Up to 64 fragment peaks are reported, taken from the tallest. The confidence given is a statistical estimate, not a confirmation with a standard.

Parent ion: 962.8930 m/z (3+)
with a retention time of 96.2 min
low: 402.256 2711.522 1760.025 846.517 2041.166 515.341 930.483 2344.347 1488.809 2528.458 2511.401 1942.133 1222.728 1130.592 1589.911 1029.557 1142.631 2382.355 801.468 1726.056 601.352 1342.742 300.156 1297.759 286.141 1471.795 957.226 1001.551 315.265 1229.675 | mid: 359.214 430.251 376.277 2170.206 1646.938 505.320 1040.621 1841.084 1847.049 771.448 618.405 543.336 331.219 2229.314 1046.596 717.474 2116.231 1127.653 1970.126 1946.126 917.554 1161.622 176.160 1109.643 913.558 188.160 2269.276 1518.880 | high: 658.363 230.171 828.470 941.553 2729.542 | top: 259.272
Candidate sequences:
  [TMT6plex]-EALDLGLVSIGAK[TMT6plex]DEAEVIEK[TMT6plex] (99%)
PTMs: a TMT 6/10/11-plex tag on the N-terminus, a TMT 6/10/11-plex tag on K13 and a TMT 6/10/11-plex tag on K21 | Calculated monoisotopic mass: 2885.6570 Da | Precursor mass error: +0.1 ppm | Matched intensity: 70% | Backbone bonds with an ion: 20 of 20 | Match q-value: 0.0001 | From protein: Probable enoyl-CoA hydratase (fadB, P94549) | Residues: 169-189 | Taxon: Bacillus subtilis | Order not fixed by the main ion series: none
Peak annotations:
m/z 230.171: cleaved tag
m/z 286.141: DLG internal
m/z 300.156: ALD internal
m/z 331.219: a1
m/z 359.214: b1
m/z 376.277: y1
m/z 402.256: a2
m/z 430.251: b2
m/z 505.320: y2
m/z 515.341: a3
m/z 543.336: b3
m/z 601.352: GAK[TMT6plex]D internal
m/z 618.405: y3
m/z 658.363: b4
m/z 717.474: y4
m/z 771.448: b5
m/z 828.470: b6
m/z 846.517: y5
m/z 913.558: a7
m/z 917.554: y6
m/z 941.553: b7
m/z 957.226: precursor-NH3+++
m/z 1040.621: b8
m/z 1046.596: y7
m/z 1109.643: b9-H2O
m/z 1127.653: b9
m/z 1161.622: y8
m/z 1222.728: b10-H2O
m/z 1297.759: b11
m/z 1518.880: y9
m/z 1589.911: y10
m/z 1646.938: y11
m/z 1726.056: b13
m/z 1760.025: y12
m/z 1841.084: b14
m/z 1847.049: y13
m/z 1942.133: a15
m/z 1946.126: y14
m/z 1970.126: b15
m/z 2041.166: b16
m/z 2116.231: y16
m/z 2170.206: b17
m/z 2229.314: y17
m/z 2269.276: b18
m/z 2344.347: y18
m/z 2382.355: b19
m/z 2511.401: b20
m/z 2528.458: y20

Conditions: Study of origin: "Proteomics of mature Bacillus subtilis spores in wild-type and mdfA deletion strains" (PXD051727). Taxon: Bacillus subtilis PY79. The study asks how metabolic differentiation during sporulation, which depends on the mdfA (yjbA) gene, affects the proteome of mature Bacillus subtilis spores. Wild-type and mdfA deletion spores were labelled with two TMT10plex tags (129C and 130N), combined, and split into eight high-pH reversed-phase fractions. Sample conditions: strain: PY79; material: mature spores; extract: high pH reversed-phase peptide fraction; fraction: 3. For digestion, trypsin was used. For these measurements the instrument was Orbitrap Fusion.